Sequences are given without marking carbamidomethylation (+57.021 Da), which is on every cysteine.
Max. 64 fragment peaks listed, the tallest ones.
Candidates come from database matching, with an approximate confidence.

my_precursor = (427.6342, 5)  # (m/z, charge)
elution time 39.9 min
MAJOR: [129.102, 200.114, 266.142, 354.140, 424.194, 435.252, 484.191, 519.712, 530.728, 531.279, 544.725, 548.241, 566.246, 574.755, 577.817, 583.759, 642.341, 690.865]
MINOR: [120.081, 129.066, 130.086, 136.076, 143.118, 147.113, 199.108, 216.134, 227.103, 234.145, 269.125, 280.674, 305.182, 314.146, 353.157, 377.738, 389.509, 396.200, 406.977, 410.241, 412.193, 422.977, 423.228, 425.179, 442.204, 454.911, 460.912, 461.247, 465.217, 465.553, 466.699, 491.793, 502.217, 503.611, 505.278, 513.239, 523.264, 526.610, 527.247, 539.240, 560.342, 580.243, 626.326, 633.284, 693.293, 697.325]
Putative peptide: (carb)-RPDTLKPEGDIDRPTRPK
Probability: 80%
Labelled peaks: 129.102 [y1-H2O] | 130.086 [y1-NH3] | 147.113 [y1] | 200.114 [b1] | 377.738 [y6²⁺] | 412.193 [b3] | 435.252 [y7²⁺] | 460.912 [y12³⁺] | 461.247 [y12³⁺ 13C] | 491.793 [y8²⁺] | 503.611 [y13³⁺] | 513.239 [b4] | 577.817 [y10²⁺] | 626.326 [b5] | 642.341 [y11²⁺] | 690.865 [y12²⁺]

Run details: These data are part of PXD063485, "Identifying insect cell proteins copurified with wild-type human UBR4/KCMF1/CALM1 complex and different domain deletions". organism=Trichoplusia ni. Recorded for this sample: strain: High Five cells; material: purified recombinant human UBR4/KCMF1/CALM1 complex with copurified insect proteins; extract: HisTrap affinity and size-exclusion purification. Proteins were digested with trypsin. Instrument = Orbitrap Exploris 480; fragmentation = HCD.